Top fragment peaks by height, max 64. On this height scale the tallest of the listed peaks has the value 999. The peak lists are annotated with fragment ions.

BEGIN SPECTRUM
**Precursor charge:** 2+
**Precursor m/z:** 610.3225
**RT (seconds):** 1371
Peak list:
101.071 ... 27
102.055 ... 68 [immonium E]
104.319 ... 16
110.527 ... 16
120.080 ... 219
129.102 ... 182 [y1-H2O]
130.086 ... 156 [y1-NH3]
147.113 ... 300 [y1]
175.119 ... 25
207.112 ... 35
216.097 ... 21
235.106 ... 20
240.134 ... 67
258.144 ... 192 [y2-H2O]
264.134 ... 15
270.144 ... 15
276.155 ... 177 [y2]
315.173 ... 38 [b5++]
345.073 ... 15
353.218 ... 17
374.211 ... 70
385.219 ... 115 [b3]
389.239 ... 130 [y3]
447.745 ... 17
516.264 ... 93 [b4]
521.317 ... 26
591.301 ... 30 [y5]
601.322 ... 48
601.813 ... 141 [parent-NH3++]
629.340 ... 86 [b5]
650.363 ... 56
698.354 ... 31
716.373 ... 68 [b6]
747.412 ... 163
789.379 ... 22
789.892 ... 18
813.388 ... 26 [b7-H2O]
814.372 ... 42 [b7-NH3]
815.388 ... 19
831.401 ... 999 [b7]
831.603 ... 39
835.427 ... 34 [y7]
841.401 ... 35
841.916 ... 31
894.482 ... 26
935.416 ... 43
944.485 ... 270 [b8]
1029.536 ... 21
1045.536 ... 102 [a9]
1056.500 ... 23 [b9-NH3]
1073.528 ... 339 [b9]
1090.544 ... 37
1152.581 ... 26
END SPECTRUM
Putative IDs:
#1 RIDMISDIEK: near certain
Mods: none
Theoretical neutral mass: 1218.6278 Da
Explained intensity: 75%
Cleavages seen: 7 of 9
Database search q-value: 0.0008
Species: Eubacterium maltosivorans
Order not fixed by the main ion series: R1-D3
Likely also present: FSQADKEEFPEAFKR [z=3] - y1 (175.119), b2 (235.106), y4 (521.317), y5 (650.363), y6 (747.412), y7 (894.482), b8 (935.416)

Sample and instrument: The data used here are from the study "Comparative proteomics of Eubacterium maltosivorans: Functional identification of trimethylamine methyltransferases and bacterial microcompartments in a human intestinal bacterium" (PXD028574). Source organism: Eubacterium maltosivorans. Recorded for this sample: material: cells; medium: basal medium with 2.5 g/L peptone and 2.5 g/L yeast extract; time: late exponential phase. The protease here was trypsin. Mass spectrometer: Orbitrap Exploris 480. Fragmentation method: HCD.